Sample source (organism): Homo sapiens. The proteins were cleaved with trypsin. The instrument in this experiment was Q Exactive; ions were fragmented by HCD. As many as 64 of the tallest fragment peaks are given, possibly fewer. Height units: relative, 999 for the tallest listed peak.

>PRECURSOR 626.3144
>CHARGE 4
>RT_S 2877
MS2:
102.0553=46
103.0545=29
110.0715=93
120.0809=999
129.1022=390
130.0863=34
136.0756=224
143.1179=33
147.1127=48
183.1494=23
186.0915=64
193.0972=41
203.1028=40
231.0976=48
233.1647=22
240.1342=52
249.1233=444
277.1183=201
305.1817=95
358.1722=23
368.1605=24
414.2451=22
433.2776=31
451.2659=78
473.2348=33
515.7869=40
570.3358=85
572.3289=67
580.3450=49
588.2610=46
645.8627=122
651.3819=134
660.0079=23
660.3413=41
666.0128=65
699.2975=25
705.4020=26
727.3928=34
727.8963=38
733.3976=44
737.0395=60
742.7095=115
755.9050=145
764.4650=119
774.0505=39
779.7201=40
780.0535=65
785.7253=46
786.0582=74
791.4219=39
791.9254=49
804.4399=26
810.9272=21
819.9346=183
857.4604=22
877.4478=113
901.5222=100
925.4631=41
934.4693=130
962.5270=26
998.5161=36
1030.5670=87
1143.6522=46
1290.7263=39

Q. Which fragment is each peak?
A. y1 +K 147.1127; y3 +GT 305.1817; y4 +K 433.2776; y5 +F 580.3450; y6 +A 651.3819; y7 +L 764.4650; y8 +H 901.5222; y8^2 451.2659; y9 +E 1030.5670; y9^2 515.7869; y10 +L 1143.6522; y10^2 572.3289; y11 +F 1290.7263; y11^2 645.8627; y12^2 +Y 727.3928; y13^2 +G 755.9050; y14^2 +A 791.4219; y15^2 +G 819.9346; y16^2 +N[Deamidated] 877.4478; y17^2 +N 934.4693; y18^2 +K 998.5161; y18^3 666.0128; y20^3 +TE 742.7095; y21^3 +E 785.7253; b2 +FE 277.1183; y1-H2O 129.1022; y1-NH3 130.0863; y15-H2O^2 810.9272; y17-H2O^2 925.4631; a2 249.1233; ET-CO internal 203.1028; ET internal 231.0976; KNN[Deamidated] internal 358.1722; GYF internal 368.1605; TEKN internal 473.2348; imm. E 102.0553; imm. H 110.0715; imm. F 120.0809; imm. Y 136.0756; y12^2 iso1 727.8963; y21^3 iso1 786.0582; y14^2 iso1 791.9254

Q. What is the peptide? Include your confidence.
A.
- FETEKNN[Deamidated]GAGYFLEHLAFKGTK, confident, 98%

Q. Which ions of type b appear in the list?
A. b2.

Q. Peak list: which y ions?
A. y1, y3, y4, y5, y6, y7, y8, y9, y10, y11, y12, y13, y14, y15, y16, y17, y18, y20 and y21.

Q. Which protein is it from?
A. Cytochrome b-c1 complex subunit 1, mitochondrial (UQCRC1, P31930), residues 81 to 102.

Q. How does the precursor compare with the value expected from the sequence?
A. Computed m/z 626.3129, giving +2.3 ppm error.